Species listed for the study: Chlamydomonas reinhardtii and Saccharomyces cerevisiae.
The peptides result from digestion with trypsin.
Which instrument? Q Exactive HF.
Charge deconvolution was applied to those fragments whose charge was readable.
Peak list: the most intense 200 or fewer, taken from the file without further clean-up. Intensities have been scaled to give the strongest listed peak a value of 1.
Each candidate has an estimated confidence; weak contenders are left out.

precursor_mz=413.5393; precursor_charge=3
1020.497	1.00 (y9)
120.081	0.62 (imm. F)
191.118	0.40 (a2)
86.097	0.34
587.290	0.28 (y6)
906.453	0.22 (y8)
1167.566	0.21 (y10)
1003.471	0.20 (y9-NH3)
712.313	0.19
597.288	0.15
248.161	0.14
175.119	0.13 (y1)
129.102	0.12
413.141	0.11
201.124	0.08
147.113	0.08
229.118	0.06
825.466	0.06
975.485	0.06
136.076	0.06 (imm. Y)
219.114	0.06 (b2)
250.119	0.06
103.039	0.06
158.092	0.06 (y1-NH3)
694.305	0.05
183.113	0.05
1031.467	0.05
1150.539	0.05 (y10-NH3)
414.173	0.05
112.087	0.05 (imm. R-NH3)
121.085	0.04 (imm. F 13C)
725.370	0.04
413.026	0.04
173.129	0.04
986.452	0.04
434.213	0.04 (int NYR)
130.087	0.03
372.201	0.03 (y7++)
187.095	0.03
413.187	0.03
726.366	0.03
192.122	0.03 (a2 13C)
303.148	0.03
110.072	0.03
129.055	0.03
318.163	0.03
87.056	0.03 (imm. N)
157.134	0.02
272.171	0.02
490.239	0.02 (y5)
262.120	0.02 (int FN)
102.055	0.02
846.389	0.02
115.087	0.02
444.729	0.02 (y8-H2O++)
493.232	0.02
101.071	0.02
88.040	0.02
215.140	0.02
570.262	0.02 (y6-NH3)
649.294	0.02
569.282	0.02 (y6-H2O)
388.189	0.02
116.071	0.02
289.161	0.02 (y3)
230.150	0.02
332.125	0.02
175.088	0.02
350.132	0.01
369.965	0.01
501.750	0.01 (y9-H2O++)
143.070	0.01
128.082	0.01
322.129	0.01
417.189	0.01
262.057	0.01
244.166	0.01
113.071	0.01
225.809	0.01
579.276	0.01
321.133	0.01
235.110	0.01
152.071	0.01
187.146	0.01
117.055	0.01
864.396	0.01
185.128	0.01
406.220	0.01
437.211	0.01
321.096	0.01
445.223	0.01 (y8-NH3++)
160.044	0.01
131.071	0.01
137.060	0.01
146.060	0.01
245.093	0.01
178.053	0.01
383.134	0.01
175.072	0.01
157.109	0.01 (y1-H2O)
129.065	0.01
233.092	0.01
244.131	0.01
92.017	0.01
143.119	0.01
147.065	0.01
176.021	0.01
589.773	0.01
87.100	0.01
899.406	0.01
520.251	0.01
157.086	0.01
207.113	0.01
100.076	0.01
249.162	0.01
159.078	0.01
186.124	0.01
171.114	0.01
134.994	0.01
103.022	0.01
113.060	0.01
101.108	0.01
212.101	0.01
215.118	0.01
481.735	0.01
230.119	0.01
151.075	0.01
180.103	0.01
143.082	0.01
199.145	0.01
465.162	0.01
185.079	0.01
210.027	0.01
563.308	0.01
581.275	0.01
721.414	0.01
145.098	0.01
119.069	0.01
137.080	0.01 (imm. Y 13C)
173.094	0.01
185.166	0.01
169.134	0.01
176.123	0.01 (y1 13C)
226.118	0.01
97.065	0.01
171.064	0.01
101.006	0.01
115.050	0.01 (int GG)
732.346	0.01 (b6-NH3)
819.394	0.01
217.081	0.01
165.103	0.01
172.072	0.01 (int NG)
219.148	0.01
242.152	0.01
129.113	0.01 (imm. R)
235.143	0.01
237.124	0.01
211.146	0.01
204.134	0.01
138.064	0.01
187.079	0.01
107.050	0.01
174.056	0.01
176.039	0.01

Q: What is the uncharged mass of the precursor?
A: 1237.596 Da, found by subtracting 1.00728 from the m/z and multiplying the difference by 3.

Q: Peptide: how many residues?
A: 11 residues long.

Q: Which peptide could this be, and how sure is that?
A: AFNYRPSNGGR (confidence 99%)

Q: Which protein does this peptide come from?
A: LAS seventeen-binding protein 3 (LSB3, P43603, Saccharomyces cerevisiae), residues 215 to 225.

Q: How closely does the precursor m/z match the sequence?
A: +0.7 ppm, based on a calculated m/z of 413.5390.